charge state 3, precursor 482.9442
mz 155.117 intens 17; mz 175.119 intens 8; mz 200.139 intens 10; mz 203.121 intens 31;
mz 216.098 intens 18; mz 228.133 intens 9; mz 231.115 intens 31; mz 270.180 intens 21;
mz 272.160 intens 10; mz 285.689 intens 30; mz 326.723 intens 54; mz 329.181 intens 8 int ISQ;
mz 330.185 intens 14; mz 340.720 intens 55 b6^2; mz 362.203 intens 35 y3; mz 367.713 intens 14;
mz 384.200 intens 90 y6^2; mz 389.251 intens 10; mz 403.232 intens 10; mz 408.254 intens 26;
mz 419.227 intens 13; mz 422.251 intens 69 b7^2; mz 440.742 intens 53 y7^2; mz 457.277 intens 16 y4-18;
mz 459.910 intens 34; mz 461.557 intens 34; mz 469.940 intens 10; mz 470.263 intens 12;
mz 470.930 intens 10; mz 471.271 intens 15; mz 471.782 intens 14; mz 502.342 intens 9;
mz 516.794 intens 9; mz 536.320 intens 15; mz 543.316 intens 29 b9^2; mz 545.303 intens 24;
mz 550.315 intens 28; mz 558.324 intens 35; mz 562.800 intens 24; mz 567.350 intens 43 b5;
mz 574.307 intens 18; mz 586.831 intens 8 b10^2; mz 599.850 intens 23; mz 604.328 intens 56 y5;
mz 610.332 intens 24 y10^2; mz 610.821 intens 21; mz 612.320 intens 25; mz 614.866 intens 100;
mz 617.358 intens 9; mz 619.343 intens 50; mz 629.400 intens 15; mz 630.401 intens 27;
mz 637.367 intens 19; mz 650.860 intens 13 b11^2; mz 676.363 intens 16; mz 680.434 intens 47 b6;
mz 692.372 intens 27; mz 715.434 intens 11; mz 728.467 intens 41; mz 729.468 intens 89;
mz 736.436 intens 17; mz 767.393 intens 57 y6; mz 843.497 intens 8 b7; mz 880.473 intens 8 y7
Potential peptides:
1. VKEPILYEISQK (0.99)
Theoretical neutral mass: 1445.8130 Da
Error: -1.5 ppm
Backbone bonds with an ion: 7 of 11
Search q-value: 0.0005
Measured neutral mass: 1445.811 Da

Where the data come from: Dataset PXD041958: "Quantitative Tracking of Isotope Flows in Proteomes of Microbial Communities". The protein sample was treated with trypsin for digestion. Fragmentation was carried out by CID, with LTQ Orbitrap Velos as the instrument.